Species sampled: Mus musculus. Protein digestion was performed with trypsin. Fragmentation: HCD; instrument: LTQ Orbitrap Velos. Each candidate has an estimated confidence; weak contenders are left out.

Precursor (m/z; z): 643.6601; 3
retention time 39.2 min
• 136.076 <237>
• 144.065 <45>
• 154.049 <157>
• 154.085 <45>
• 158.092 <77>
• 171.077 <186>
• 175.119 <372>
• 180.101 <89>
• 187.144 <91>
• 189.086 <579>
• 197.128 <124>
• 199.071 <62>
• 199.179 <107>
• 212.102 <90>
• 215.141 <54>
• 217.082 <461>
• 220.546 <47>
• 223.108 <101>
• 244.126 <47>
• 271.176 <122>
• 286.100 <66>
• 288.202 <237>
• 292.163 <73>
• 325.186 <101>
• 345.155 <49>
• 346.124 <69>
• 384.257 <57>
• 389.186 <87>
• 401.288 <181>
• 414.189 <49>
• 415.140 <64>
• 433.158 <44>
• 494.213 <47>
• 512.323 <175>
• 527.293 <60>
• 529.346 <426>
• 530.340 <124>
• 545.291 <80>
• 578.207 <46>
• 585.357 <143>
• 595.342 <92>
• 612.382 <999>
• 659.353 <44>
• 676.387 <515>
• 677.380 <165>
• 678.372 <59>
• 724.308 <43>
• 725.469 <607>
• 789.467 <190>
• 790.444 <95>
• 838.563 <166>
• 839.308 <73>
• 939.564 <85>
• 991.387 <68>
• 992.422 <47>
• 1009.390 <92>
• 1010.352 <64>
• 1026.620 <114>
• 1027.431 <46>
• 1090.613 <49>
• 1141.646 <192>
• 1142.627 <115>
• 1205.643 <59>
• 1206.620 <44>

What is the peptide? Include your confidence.
SEESYKDSTLIM[Oxidation]QLLR, 99%

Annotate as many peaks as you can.
- immonium Y, 136.076
- y(1)-NH3, 158.092
- y(1), 175.119
- int TL-CO, 187.144
- a(2), 189.086
- int TL-H2O, 197.128
- b(2)-H2O, 199.071
- int TL, 215.141
- b(2), 217.082
- y(2)-NH3, 271.176
- y(2), 288.202
- int YK, 292.163
- b(3), 346.124
- y(3)-NH3, 384.257
- int IM[Oxidation]Q, 389.186
- y(3), 401.288
- b(4)-H2O, 415.140
- b(4), 433.158
- y(4)-NH3, 512.323
- y(4), 529.346
- b(5)-H2O, 578.207
- y(5)-CH4SO, 612.382
- y(5)-NH3, 659.353
- y(5), 676.387
- b(6), 724.308
- y(6)-CH4SO, 725.469
- y(6), 789.467
- b(9), 1027.431
- y(9), 1090.613
- y(10), 1205.643

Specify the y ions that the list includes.
y1, y2, y3, y4, y5, y6, y9 and y10.

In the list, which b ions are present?
b2, b3, b4, b6 and b9.